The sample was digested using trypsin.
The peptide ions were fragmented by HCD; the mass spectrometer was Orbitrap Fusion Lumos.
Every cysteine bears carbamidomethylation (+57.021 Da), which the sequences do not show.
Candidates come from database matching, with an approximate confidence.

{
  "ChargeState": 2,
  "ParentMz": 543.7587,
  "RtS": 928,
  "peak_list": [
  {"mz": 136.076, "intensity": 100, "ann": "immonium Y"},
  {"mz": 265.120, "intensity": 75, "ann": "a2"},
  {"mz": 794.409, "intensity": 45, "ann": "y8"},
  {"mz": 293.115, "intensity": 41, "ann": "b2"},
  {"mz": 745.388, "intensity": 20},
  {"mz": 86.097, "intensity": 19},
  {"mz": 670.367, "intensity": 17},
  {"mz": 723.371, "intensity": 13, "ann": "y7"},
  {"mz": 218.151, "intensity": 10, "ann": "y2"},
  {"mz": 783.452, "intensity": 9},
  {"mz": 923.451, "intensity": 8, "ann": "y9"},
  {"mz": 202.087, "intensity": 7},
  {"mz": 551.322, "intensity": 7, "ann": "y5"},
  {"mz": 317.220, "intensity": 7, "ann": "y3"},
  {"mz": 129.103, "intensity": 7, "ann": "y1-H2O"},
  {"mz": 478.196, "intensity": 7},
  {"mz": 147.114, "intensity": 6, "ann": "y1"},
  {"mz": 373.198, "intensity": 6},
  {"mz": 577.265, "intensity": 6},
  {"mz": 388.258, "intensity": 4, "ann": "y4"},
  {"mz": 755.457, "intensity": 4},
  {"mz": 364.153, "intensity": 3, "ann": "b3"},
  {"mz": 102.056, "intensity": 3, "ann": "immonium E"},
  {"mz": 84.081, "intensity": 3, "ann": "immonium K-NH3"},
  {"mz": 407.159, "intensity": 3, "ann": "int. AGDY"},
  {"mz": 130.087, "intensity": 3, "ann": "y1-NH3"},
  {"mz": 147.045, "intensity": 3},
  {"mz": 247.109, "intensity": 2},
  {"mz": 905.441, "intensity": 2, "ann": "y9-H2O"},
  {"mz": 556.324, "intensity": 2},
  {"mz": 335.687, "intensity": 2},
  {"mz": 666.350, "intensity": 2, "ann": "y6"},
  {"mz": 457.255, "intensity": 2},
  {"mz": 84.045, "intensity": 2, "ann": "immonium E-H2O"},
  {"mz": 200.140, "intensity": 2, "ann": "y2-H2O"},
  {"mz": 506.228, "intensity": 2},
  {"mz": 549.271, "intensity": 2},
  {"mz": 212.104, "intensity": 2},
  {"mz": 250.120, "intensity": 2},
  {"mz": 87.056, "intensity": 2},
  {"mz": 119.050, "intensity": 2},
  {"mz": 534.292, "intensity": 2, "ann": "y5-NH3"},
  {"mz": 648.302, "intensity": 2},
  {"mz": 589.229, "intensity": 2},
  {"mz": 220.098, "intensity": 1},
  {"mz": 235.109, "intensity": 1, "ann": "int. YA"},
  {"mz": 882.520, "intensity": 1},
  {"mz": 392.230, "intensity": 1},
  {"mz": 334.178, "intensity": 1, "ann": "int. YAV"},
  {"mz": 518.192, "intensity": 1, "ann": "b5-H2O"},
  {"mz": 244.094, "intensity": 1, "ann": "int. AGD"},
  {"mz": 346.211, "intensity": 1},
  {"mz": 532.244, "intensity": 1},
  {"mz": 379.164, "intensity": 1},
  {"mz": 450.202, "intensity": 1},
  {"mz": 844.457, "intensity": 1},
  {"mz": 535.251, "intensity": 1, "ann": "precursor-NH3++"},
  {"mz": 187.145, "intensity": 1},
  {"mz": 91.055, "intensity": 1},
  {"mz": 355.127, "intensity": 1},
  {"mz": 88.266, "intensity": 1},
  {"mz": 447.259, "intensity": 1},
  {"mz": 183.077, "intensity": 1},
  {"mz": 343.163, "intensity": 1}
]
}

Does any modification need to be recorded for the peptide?
Modifications to report: none.

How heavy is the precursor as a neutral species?
Multiplying (m/z − 1.00728) by 2 gives a neutral mass of 1085.503 Da.

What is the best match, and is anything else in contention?
YEAGDYAVAK [secure, 99%]
Apparently also in the isolation window: SRAAAVNIVPNSTGAAK, charge 3, m/z 542.97; its peaks: y4 346.211, y5 447.259, b5 457.255, b6 556.324, b7 670.367, y8 745.388, b8 783.452, y9 844.457, b9 882.520